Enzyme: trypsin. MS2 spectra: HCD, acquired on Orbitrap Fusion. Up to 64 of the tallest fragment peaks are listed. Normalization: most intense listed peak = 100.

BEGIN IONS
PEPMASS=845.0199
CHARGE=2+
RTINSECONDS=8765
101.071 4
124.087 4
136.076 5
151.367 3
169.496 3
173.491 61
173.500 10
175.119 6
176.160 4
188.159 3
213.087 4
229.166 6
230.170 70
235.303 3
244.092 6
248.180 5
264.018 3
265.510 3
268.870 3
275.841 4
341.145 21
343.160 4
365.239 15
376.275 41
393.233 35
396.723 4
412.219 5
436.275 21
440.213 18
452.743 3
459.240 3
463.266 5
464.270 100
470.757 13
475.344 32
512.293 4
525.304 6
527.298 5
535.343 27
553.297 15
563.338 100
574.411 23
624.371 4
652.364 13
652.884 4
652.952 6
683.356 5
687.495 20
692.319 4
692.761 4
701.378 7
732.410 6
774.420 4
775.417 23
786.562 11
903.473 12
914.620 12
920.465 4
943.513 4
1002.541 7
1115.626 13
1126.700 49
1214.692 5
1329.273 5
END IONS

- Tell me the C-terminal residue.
  Lysine, i.e. K.

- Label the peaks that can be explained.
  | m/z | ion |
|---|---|
| 376.275 | y1 +K(+229.16) |
| 475.344 | y2 +V |
| 574.411 | y3 +V |
| 687.495 | y4 +L |
| 786.562 | y5 +V |
| 914.620 | y6 +Q |
| 1126.700 | y8 +PD |
| 393.233 | b1 +(+229.16)-Y |
| 464.270 | b2 +A |
| 563.338 | b3 +V |
| 775.417 | b5 +PD |
| 903.473 | b6 +Q |
| 1002.541 | b7 +V |
| 1115.626 | b8 +L |
| 1214.692 | b9 +V |
| 365.239 | a1 |
| 436.275 | a2 |
| 535.343 | a3 |
| 213.087 | PD internal |
| 244.092 | DQ internal |
| 341.145 | PDQ internal |
| 343.160 | DQV internal |
| 440.213 | VPDQ internal |
| 553.297 | PDQVL internal |
| 652.364 | PDQVLV internal |
| 101.071 | immonium Q |
| 136.076 | immonium Y |
| 230.170 | tag ion |

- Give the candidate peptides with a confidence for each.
  (+229.16)-YAVPDQVLVVK(+229.16) (99%)

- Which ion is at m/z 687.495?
  Ion: y4. m/z: 687.495. Corresponds to the last 4 residues (LVVK), charge 1+.

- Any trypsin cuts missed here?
  Count: 0.